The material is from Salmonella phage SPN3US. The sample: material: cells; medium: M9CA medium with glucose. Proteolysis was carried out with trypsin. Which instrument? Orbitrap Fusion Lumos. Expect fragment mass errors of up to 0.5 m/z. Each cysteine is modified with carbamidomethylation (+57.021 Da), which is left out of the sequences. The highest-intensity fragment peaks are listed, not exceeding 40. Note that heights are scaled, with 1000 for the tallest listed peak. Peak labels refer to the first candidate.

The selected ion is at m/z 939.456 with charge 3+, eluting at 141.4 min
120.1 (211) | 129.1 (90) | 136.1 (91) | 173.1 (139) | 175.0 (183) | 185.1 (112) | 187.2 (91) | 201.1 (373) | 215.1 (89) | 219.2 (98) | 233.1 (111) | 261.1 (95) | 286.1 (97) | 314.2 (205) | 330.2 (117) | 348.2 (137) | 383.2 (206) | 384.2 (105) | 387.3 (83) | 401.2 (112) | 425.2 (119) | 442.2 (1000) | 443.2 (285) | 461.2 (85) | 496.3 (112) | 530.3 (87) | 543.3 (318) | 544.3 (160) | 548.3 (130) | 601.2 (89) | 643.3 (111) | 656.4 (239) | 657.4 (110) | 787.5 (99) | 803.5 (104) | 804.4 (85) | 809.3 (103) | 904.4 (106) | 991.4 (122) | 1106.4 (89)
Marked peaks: 120.1 -> immonium F, 173.1 -> a2 or y3^2, 175.0 -> y1, 201.1 -> b2, 286.1 -> a3, 314.2 -> b3, 425.2 -> y4-NH3, 442.2 -> y4, 461.2 -> b4, 496.3 -> y9^2, 530.3 -> b5-H2O, 543.3 -> y5, 548.3 -> b5, 643.3 -> b6-H2O, 656.4 -> y6, 657.4 -> y6 isotope, 803.5 -> y7, 904.4 -> y8 or b16-H2O^2, 991.4 -> y9, 1106.4 -> y10
Leading candidate: AEIFSLFAENNMELTDSTM[Oxidation]LTPGIR
Confidence in the match: 50%
Also possible: AEIFSLFAENNMELTDSTM[Oxidation]LTPGLR, probability 50%
Observed mass: 2815.346 Da